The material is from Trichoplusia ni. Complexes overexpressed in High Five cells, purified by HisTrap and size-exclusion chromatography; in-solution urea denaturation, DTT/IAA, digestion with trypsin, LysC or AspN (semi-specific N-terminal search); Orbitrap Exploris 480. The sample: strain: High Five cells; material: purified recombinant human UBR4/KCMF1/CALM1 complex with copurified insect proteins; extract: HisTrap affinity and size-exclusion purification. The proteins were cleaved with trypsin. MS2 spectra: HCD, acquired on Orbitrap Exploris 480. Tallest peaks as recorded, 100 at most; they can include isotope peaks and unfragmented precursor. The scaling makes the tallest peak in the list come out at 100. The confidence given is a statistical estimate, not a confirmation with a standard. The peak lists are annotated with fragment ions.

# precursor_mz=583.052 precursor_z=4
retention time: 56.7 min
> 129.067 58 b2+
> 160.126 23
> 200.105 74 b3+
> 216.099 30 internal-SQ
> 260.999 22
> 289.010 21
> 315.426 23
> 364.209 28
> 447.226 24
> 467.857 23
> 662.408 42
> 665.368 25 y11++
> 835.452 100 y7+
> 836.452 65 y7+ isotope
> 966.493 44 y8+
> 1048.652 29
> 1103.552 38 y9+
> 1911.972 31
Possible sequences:
- AGAALSQQMAALLHMPELHSPR (90%)
Matched intensity: 62% | Backbone bonds with an ion: 6 of 21 | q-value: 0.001 | Organism: Trichoplusia ni | Precursor neutral mass: 2328.179 Da